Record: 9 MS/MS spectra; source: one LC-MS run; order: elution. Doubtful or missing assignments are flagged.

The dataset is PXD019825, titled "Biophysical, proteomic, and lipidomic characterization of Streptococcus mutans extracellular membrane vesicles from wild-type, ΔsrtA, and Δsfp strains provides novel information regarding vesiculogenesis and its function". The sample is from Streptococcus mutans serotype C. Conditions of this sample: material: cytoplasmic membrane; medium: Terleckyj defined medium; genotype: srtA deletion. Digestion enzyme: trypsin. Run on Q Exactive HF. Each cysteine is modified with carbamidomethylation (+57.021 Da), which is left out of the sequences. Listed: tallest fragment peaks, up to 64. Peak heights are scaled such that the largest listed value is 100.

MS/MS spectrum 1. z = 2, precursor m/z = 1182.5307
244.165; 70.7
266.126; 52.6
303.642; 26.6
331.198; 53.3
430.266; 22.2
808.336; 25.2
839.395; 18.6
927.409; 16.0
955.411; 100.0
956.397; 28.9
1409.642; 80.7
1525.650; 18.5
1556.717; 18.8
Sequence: HQGNNQEFPASSVEYMDVSPK, probability 0.90
From protein: DNA-directed RNA polymerase subunit beta (rpoB, Q8DS46)
Peaks accounted for: 955.411 (b8) | 1409.642 (y13) | 244.165 (y2) | 331.198 (y3) | 266.126 (b2) | 808.336 (b7) | 430.266 (y4) | 1556.717 (y14) | 839.395 (y7) | 1525.650 (b14) | 927.409 (a8)

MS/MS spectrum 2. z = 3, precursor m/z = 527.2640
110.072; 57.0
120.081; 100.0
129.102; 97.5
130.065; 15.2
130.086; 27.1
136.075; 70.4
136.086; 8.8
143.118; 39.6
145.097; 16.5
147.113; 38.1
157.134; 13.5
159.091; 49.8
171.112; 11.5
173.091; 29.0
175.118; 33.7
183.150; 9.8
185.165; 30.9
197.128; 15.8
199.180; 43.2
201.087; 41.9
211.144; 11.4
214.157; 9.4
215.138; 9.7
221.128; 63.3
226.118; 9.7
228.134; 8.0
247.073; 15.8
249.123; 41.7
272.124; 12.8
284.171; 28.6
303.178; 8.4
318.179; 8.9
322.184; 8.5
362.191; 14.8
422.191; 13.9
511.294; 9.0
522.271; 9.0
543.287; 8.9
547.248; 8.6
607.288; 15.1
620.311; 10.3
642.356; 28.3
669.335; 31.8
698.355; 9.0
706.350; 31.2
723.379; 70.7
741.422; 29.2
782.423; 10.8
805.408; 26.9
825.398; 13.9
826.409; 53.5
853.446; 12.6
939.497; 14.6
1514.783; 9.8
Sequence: MDSPLAELPDQVHK, probability 0.90
From protein: LHH domain-containing protein (SMU_684, Q8DV32)
Peaks accounted for: 129.102 (y1-H2O) | 723.379 (y6) | 110.072 (immonium H) | 147.113 (y1) | 706.350 (y6-NH3) | 284.171 (y2) | 130.086 (y1-NH3) | 247.073 (b2) | 362.191 (y6^2) | 511.294 (y4)

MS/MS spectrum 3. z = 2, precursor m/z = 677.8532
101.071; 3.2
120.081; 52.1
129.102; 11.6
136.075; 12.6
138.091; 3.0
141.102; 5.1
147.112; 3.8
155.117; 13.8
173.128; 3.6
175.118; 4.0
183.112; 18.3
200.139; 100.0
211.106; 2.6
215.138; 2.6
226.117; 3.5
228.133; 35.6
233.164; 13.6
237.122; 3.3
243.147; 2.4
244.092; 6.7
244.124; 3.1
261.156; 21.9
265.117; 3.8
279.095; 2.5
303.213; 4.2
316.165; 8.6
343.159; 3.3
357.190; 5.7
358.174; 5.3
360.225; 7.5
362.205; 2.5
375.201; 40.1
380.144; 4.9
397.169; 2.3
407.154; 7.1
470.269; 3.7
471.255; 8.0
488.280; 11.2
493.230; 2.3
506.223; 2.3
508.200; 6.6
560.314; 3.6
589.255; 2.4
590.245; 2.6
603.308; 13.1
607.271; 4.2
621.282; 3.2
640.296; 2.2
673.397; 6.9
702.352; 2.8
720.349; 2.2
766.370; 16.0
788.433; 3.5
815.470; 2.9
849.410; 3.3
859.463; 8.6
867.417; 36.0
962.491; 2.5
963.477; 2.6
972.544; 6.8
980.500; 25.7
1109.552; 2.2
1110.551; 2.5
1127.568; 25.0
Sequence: NLFLTYDQVNK, probability 0.99
From protein: NAD-dependent succinate-semialdehyde dehydrogenase (IGS65_007430, A0AAX1K196)
Peaks accounted for: 200.139 (a2) | 120.081 (immonium F) | 375.201 (b3) | 867.417 (b7) | 228.133 (b2) | 980.500 (y8) | 1127.568 (y9) | 261.156 (y2) | 766.370 (y6) | 603.308 (y5) | 136.075 (immonium Y) | 129.102 (y1-H2O) | 488.280 (b4) | 471.255 (b4-NH3) | 360.225 (y3) | 407.154 (int. YDQ) | 244.092 (int. DQ) | 508.200 (int. TYDQ) | 357.190 (b3-H2O) | 358.174 (b3-NH3) | 380.144 (int. TYD) | 265.117 (int. TY) | 147.112 (y1) | 470.269 (y4-H2O) | 343.159 (int. DQV) | 849.410 (b7-H2O) | 237.122 (int. TY-CO) | 101.071 (immonium Q) | 211.106 (b2-NH3) | 963.477 (y8-NH3) | 215.138 (int. LT) | 279.095 (int. YD) | 362.205 (int. FLT) | 962.491 (y8-H2O) | 1110.551 (y9-NH3) | 243.147 (y2-H2O) | 506.223 (int. YDQV) | 493.230 (int. LTYD) | 1109.552 (y9-H2O)
Likely co-fragmented peptide: LKATNSSLVYDSNNNLIADLGAEKR [z=4] - 175.118 (y1) | 303.213 (y2) | 560.314 (y5) | 673.397 (y6) | 859.463 (y8) | 972.544 (y9)

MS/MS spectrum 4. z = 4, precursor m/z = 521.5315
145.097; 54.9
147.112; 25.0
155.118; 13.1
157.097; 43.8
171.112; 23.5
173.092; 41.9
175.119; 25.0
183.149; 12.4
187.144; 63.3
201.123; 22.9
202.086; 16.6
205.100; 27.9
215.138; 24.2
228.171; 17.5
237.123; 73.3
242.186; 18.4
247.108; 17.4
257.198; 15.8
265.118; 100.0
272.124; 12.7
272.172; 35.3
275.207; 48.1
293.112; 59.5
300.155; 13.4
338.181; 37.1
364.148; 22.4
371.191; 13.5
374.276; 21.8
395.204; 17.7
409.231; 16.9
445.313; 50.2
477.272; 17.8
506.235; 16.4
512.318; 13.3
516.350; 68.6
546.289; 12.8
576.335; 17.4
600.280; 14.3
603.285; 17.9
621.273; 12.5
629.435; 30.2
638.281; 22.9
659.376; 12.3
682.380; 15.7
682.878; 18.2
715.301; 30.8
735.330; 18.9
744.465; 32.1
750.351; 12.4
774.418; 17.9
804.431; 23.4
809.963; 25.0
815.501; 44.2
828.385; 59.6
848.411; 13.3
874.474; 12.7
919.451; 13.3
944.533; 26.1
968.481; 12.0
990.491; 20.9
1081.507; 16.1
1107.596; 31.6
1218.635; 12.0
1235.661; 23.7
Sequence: ATYEAALKQYEADLAAVKK, probability 0.99
Peaks accounted for: 516.350 (y5) | 145.097 (a2) | 445.313 (y4) | 275.207 (y2) | 815.501 (y8) | 173.092 (b2) | 744.465 (y7) | 1107.596 (y10) | 629.435 (y6) | 944.533 (y9) | 147.112 (y1) | 809.963 (y15^2) | 1235.661 (y11) | 364.148 (int. YEA) | 374.276 (y3) | 682.878 (y12^2 13C) | 257.198 (y2-H2O) | 682.380 (y12^2) | 371.191 (int. ADLA) | 300.155 (int. ADL) | 272.124 (int. EAA) | 874.474 (y16^2) | 1218.635 (y11-NH3)

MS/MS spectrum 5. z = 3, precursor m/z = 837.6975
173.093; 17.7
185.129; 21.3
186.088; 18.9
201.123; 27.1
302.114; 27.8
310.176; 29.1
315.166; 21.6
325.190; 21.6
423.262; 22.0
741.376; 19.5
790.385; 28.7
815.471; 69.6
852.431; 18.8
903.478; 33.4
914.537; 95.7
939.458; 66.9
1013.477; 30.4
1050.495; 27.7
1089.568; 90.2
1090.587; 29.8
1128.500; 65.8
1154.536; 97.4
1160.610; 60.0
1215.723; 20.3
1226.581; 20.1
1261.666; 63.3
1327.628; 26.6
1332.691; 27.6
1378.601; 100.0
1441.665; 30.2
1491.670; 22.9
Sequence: NAM[+15.9949]TTDFSWDTASQSYEHLYK, probability 0.90
From protein: Glycogen synthase (glgA, Q8CWX0)
Peaks accounted for: 1154.536 (y9) | 939.458 (y7) | 1441.665 (y12) | 310.176 (y2) | 1050.495 (y8-NH3) | 423.262 (y3) | 186.088 (b2) | 852.431 (y6)

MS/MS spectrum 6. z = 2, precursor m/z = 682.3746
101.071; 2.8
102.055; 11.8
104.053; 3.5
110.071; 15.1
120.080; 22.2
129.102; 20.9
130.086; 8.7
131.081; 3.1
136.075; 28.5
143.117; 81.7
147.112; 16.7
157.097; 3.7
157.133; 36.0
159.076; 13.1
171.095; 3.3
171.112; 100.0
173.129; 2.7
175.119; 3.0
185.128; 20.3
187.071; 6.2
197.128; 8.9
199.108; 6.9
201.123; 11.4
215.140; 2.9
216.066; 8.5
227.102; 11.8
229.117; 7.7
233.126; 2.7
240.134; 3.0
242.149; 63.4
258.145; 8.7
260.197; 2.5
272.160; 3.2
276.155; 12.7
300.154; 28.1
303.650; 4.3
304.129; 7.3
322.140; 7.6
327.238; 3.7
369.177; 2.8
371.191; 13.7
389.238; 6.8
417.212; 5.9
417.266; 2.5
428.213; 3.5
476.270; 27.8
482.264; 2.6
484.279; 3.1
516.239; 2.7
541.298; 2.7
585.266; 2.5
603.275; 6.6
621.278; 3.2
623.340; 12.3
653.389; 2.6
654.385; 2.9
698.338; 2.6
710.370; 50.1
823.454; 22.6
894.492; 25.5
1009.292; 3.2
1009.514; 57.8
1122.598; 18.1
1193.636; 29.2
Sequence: AVALDAISFSIEK, probability 0.99
From protein: ABC transporter ATP-binding protein (IGS65_006010, A0AAX1K0F5)
Peaks accounted for: 171.112 (b2) | 143.117 (a2) | 242.149 (b3) | 1009.514 (y9) | 710.370 (y6) | 157.133 (int. AL-CO) | 1193.636 (y11) | 300.154 (int. ALD) | 476.270 (y4) | 894.492 (y8) | 823.454 (y7) | 120.080 (immonium F) | 129.102 (y1-H2O) | 185.128 (int. AL) | 1122.598 (y10) | 147.112 (y1) | 371.191 (int. ALDA) | 159.076 (int. DA-CO) | 276.155 (y2) | 623.340 (y5) | 102.055 (immonium E) | 201.123 (int. IS) | 130.086 (y1-NH3) | 258.145 (y2-H2O) | 229.117 (int. LD) | 322.140 (int. SFS) | 304.129 (int. SFS-H2O) | 389.238 (y3) | 187.071 (int. DA) | 272.160 (int. AIS) | 654.385 (b7) | 541.298 (b6) | 173.129 (int. IS-CO)

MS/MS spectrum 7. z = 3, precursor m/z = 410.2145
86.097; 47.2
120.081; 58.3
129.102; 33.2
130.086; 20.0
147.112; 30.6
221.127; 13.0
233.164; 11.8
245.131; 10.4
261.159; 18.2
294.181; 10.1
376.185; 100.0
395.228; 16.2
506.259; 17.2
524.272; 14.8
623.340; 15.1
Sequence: FLDMVVETFK, probability 0.99
From protein: NAD-dependent succinate-semialdehyde dehydrogenase (IGS65_007430, A0AAX1K196)
Peaks accounted for: 376.185 (b3) | 120.081 (immonium F) | 86.097 (immonium L/I) | 129.102 (y1-H2O) | 147.112 (y1) | 130.086 (y1-NH3) | 261.159 (b2) | 506.259 (y4-H2O) | 395.228 (y3) | 623.340 (y5) | 524.272 (y4) | 233.164 (a2) | 294.181 (y2)

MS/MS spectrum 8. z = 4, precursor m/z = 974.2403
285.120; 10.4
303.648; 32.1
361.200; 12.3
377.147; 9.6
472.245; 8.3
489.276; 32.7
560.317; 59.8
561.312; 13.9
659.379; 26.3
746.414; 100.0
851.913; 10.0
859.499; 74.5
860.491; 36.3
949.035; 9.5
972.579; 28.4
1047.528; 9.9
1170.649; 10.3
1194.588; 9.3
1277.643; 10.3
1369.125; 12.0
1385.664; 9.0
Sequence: NTSIFIKNEFTFYDEDGKPIDFDNALLSVASLNR, probability 0.50; or NTSIFIKNEFTFYDEDGKPINFDNALLSVASLNR as its M+1 isotope, probability 0.10
Peaks accounted for under the best match: 746.414 (y7) | 859.499 (y8) | 560.317 (y5) | 489.276 (y4) | 972.579 (y9) | 659.379 (y6) | 1369.125 (b23^2) | 285.120 (b3-H2O) | 1277.643 (b11-H2O) | 851.913 (b14-H2O^2) | 1047.528 (b9) | 377.147 (int. FDN) | 472.245 (y4-NH3)

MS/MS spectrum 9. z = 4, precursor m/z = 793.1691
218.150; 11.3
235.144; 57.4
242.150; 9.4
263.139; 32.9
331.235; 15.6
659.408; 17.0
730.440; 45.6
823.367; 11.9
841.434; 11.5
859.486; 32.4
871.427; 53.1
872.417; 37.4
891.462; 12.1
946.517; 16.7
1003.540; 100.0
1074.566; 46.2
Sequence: VYATYTQEQVDKIVAAMALAGSEASLQLAK, probability 0.90
From protein: Aldehyde-alcohol dehydrogenase (adhE, A0AAX1K2M4)
Peaks accounted for: 1003.540 (y10) | 235.144 (a2) | 730.440 (y7) | 263.139 (b2) | 859.486 (y8) | 659.408 (y6) | 946.517 (y9) | 331.235 (y3) | 218.150 (y2) | 242.150 (int. LQ)